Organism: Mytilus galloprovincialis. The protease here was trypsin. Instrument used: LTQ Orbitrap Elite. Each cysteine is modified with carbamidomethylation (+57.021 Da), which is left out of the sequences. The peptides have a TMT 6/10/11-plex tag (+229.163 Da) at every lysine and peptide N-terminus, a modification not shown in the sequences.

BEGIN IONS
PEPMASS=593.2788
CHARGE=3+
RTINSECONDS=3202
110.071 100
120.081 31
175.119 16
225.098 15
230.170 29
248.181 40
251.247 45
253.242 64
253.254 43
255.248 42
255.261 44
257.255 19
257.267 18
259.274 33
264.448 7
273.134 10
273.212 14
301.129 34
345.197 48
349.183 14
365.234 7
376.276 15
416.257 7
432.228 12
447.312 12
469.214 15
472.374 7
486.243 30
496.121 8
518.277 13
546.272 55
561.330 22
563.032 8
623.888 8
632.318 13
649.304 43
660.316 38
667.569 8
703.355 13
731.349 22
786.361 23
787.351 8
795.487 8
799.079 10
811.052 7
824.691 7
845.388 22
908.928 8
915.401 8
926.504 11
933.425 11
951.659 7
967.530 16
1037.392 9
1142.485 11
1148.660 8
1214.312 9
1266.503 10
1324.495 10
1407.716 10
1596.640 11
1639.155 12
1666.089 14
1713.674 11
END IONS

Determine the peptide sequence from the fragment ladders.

The precursor's neutral mass is 1776.815 Da, given m/z 593.2788 and charge 3+.

From a start of water plus a proton (19.018), the y ions read from the C-terminal end:
y1 175.119: +156.101 = R
y3 349.183: +174.064 = possibly S + S
y4 486.243: +137.060 = H
y5 649.304: +163.061 = Y
y6 786.361: +137.057 = H
y7 933.425: +147.064 = F
The last y ion falls 844.40 short of MH+, which corresponds to residues left unassigned

Stepping through the b ions from the N-terminus, beginning from a proton (1.007):
b1 345.197: +344.190 = possibly D, after taking off the terminal +229.16
b2 432.228: +87.031 = S
b3 546.272: +114.044 = N
b4 660.316: +114.044 = N
b5 731.349: +71.033 = A
b6 845.388: +114.039 = N

Partial sequence: [344.190]SNNANFHYH[174.064]R.

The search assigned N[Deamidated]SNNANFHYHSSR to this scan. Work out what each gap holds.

344.190 = [TMT6plex]-N[Deamidated] (calculated 344.190)
174.064 = SS (calculated 174.064)
The whole peptide comes to 1776.813 Da, against 1776.815 measured.

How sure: confident
Labelled peaks: immonium H at 110.071, immonium F at 120.081, y1 at 175.119, tag ion at 230.170, b1 at 345.197, y3 at 349.183, b2 at 432.228, y4-17 at 469.214, y4 at 486.243, a3 at 518.277, b3 at 546.272, a4 at 632.318, y5 at 649.304, b4 at 660.316, a5 at 703.355, b5 at 731.349, y6 at 786.361, b6 at 845.388, y7 at 933.425